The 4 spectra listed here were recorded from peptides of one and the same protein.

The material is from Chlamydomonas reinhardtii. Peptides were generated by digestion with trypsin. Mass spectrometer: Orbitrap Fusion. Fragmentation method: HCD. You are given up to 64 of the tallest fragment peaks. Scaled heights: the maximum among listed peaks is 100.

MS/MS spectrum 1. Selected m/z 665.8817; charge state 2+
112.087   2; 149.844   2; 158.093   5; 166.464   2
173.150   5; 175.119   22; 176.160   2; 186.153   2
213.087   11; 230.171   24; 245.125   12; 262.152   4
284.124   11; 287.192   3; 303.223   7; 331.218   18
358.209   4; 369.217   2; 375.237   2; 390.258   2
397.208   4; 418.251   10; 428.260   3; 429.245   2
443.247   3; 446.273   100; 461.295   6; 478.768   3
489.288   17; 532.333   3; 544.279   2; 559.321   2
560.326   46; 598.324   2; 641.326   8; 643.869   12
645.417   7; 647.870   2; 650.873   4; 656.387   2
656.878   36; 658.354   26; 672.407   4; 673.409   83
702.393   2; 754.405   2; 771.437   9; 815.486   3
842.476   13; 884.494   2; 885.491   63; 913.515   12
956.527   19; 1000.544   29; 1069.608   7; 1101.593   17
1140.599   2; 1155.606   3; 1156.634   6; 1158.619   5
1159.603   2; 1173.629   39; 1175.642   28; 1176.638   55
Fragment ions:
* 175.119 = y1
* 262.152 = y2
* 375.237 = y3
* 446.273 = y4
* 658.354 = y6
* 771.437 = y7
* 842.476 = y8
* 913.515 = y9
* 1000.544 = y10
* 331.218 = b1
* 418.251 = b2
* 489.288 = b3
* 560.326 = b4
* 673.409 = b5
* 885.491 = b7
* 956.527 = b8
* 1069.608 = b9
* 1156.634 = b10
* 158.093 = y1-NH3
* 245.125 = y2-NH3
* 358.209 = y3-NH3
* 428.260 = y4-H2O
* 429.245 = y4-NH3
* 544.279 = y5-NH3
* 641.326 = y6-NH3
* 754.405 = y7-NH3
* 303.223 = a1
* 390.258 = a2
* 461.295 = a3
* 532.333 = a4
* 645.417 = a5
* 656.878 = parent-H2O²⁺
* 213.087 = int PD
* 284.124 = int PDA
* 397.208 = int ALPD
* 112.087 = imm R-NH3
* 230.171 = cleaved tag
Candidate peptides:
1. [TMT6plex]-TSAALPDALSR, 99%

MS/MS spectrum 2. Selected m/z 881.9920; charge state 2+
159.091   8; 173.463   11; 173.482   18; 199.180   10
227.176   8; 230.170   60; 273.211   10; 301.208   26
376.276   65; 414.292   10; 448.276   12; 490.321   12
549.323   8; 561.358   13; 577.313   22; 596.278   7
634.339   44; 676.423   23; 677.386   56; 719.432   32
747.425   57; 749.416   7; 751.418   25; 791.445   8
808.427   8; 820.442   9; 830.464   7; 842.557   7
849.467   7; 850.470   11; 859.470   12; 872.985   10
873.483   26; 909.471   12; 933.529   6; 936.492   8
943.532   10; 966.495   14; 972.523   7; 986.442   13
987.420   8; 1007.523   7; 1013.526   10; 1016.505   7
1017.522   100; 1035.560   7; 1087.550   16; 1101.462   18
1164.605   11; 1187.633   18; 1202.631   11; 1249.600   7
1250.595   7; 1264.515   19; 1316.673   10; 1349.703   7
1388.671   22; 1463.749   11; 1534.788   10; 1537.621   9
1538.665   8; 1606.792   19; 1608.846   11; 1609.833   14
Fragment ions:
* 376.276 = y1
* 490.321 = y2
* 676.423 = y4
* 791.445 = y5
* 1035.560 = y7
* 1164.605 = y8
* 1349.703 = y10
* 301.208 = b1
* 414.292 = b2
* 859.470 = b6
* 972.523 = b7
* 1087.550 = b8
* 273.211 = a1
* 872.985 = parent-H2O²⁺
* 873.483 = parent-NH3²⁺
* 230.170 = cleaved tag
Candidate peptides:
1. [TMT6plex]-AIGQEMLDSVNK[TMT6plex], 99%

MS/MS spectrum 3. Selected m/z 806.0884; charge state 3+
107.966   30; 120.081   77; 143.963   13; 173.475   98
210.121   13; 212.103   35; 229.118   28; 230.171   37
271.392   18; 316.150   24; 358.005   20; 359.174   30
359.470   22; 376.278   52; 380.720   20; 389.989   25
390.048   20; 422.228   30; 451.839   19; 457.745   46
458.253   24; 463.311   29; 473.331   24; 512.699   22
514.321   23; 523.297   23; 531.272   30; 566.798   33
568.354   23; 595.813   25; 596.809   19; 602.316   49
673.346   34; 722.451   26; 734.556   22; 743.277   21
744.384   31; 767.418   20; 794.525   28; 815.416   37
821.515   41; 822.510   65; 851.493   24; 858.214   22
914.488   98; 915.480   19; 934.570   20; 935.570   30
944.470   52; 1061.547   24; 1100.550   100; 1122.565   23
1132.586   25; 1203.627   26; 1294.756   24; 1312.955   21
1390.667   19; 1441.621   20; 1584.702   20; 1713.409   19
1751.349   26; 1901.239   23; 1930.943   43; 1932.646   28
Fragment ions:
* 531.272 = y4
* 602.316 = y5
* 673.346 = y6
* 744.384 = y7
* 815.416 = y8
* 944.470 = y9
* 1100.550 = y11
* 914.488 = b7
* 1061.547 = b8
* 1132.586 = b9
* 1203.627 = b10
* 120.081 = imm F
* 230.171 = cleaved tag
Candidate peptides:
1. [TMT6plex]-LADNEAAFAALGVEAAAAQMPR, 99%

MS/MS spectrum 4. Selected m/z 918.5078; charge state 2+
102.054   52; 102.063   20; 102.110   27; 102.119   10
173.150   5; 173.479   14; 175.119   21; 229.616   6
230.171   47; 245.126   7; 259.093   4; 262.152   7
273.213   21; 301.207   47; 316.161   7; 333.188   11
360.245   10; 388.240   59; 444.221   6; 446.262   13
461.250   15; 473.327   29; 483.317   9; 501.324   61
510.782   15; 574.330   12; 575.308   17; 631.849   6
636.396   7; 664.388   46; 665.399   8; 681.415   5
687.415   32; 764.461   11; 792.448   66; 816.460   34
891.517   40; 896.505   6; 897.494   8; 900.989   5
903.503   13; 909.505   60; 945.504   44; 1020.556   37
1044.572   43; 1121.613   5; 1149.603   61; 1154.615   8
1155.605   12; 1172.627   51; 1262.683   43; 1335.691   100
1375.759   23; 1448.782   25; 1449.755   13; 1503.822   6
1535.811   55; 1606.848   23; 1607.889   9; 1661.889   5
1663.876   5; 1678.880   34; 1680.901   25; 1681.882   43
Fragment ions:
* 175.119 = y1
* 262.152 = y2
* 333.188 = y3
* 461.250 = y4
* 574.330 = y5
* 687.415 = y6
* 816.460 = y7
* 945.504 = y8
* 1044.572 = y9
* 1172.627 = y10
* 1335.691 = y11
* 1448.782 = y12
* 1535.811 = y13
* 301.207 = b1
* 388.240 = b2
* 501.324 = b3
* 664.388 = b4
* 792.448 = b5
* 891.517 = b6
* 1020.556 = b7
* 1149.603 = b8
* 1262.683 = b9
* 1375.759 = b10
* 1503.822 = b11
* 1661.889 = b13
* 245.126 = y2-NH3
* 316.161 = y3-NH3
* 444.221 = y4-NH3
* 1154.615 = y10-H2O
* 1155.605 = y10-NH3
* 483.317 = b3-H2O
* 273.213 = a1
* 360.245 = a2
* 473.327 = a3
* 636.396 = a4
* 1121.613 = a8
* 909.505 = parent-H2O²⁺
* 259.093 = int EE
* 102.054 = imm E
* 230.171 = cleaved tag
Candidate peptides:
1. [TMT6plex]-ASIYQVEELIQASR, 99%

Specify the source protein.
BRO1 domain-containing protein (CHLRE_01g004350v5, A0A2K3E4X9).

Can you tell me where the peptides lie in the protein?
ASIYQVEELIQASR (250-263), AIGQEMLDSVNK (294-305), TSAALPDALSR (417-427), LADNEAAFAALGVEAAAAQMPR (521-542).

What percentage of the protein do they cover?
Sequence coverage is 7% (59 of 893 residues).